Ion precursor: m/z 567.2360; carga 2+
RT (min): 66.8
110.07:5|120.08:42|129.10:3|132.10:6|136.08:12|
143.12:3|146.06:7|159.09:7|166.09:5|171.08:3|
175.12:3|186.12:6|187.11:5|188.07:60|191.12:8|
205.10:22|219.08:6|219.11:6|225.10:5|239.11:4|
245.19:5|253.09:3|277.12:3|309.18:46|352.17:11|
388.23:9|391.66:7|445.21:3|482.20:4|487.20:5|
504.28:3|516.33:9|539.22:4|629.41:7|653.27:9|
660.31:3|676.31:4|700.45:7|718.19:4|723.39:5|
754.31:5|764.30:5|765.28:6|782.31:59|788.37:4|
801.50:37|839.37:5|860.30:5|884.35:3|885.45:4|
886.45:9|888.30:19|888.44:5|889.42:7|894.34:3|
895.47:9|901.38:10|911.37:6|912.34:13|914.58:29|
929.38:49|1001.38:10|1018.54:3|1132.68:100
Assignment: HSEQGNEFW, 99%
Mods: none
Precursor mass error: +0.1 ppm
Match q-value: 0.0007
Source protein: Calpain-8 (CAPN8, A6NHC0)
Residues the ladder does not order: H1-S2, E3-Q4
Peak annotations: [(205.10, "y(1)"), (352.17, "y(2)"), (225.10, "b(2)"), (482.20, "b(4)"), (539.22, "b(5)"), (653.27, "b(6)"), (782.31, "b(7)"), (391.66, "b(7)(2+)"), (929.38, "b(8)"), (764.30, "b(7)-18"), (765.28, "b(7)-17"), (911.37, "b(8)-18"), (912.34, "b(8)-17"), (754.31, "a(7)"), (901.38, "a(8)"), (110.07, "imm H"), (120.08, "imm F"), (159.09, "imm W")]
Likely interfering peptide: FAITAIKGVGR, charge 2, m/z 566.85; its peaks: y(1) 175.12, b(2) 219.11, y(4) 388.23, b(5) 504.28, y(5) 516.33, y(6) 629.41, y(7) 700.45, y(8) 801.50, y(9) 914.58

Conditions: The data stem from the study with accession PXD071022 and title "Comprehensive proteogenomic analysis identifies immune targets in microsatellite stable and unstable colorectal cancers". The sample originates from Homo sapiens. The sample: material: primary tumor tissue (colon); clinical group: colorectal adenocarcinoma; extract: HLA class I peptides (W6/32 immunoprecipitation). Take into account that no protease digestion was applied to these peptides. Run on Orbitrap Ascend.